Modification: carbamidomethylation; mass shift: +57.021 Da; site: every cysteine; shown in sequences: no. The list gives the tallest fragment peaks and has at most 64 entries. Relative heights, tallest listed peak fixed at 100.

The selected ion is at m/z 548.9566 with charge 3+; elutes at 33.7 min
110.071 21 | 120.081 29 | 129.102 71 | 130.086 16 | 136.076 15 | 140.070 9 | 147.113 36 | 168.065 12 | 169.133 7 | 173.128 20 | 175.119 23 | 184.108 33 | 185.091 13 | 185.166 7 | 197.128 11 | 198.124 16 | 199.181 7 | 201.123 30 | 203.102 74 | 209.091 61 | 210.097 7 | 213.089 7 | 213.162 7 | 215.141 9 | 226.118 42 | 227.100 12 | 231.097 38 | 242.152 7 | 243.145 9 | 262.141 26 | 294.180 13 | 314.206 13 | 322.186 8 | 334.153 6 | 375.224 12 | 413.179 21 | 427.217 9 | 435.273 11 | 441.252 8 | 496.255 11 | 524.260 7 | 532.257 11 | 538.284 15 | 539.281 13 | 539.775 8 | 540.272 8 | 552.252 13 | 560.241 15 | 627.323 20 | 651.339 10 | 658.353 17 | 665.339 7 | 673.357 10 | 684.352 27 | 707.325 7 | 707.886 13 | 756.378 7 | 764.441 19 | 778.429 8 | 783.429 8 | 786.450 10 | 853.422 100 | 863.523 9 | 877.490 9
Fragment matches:
147.113 y(1) +K
262.141 y(2) +D
375.224 y(3) +L
538.284 y(4) +Y
863.523 y(7) +VLI
658.353 y(11)²⁺
707.886 y(12)²⁺ +V
231.097 b(2) +TE
129.102 y(1)-H2O
130.086 y(1)-NH3
213.089 b(2)-H2O
203.102 a(2)
110.071 Imm-H
136.076 Imm-Y
First choice: TEVSNNHVLIYLDK (near certain, 99%)
Error: -2.4 ppm
Explained intensity: 32%
Bonds covered: 7 of 13
Observed mass: 1643.848 Da
Residues whose order the peaks leave open: T1-E2, S4-H7, V8-I10

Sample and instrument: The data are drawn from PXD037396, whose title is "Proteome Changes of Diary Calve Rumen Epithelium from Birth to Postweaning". Sample from Bos taurus. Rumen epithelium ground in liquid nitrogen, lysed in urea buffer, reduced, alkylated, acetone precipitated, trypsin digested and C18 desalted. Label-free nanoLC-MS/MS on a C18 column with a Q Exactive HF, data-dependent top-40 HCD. Sample conditions: strain: Holstein; material: rumen epithelium. The digesting enzyme was trypsin. Spectra from Q Exactive HF, fragmentation method HCD.